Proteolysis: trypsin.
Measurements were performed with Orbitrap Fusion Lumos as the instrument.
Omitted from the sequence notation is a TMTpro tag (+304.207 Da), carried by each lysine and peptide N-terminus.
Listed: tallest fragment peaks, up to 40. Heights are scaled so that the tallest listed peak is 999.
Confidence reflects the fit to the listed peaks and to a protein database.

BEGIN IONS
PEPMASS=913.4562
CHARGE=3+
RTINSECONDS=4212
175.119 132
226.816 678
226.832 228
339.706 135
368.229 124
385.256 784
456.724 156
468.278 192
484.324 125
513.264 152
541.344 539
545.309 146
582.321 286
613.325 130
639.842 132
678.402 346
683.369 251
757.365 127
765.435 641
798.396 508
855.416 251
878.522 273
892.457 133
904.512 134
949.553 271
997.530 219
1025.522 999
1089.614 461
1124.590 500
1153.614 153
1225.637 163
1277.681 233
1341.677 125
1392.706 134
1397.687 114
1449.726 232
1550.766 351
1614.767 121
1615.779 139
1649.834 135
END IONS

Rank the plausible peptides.
YNTN[Deamidated]GGIVTGDGMGM[Oxidation]ALSHGVPLR
Estimated confidence: 95%

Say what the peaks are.
175.119: y1 | 339.706: y6(2+) | 368.229: y3-NH3 | 385.256: y3 | 468.278: b1 | 484.324: y4 | 541.344: y5 | 582.321: b2 | 678.402: y6 | 683.369: b3 | 757.365: y15(2+) | 765.435: y7 | 798.396: b4 | 855.416: b5 | 878.522: y8 | 949.553: y9 | 997.530: a7 | 1025.522: b7 | 1089.614: y11-CH4SO | 1124.590: b8 | 1153.614: y11 | 1225.637: b9 | 1277.681: y13-CH4SO | 1341.677: y13 | 1392.706: y14-CH4SO | 1397.687: b11 | 1449.726: y15-CH4SO | 1550.766: y16-CH4SO | 1614.767: y16 | 1615.779: y16 isotope | 1649.834: y17-CH4SO

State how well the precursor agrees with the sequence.
The calculated m/z equals 913.4569; accordingly, the error equals -0.8 ppm.

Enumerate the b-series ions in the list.
b1, b2, b3, b4, b5, b7, b8, b9 and b11.

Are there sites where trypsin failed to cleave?
There are none.

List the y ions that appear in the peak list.
y1, y3, y4, y5, y6, y7, y8, y9, y11, y13, y15 and y16.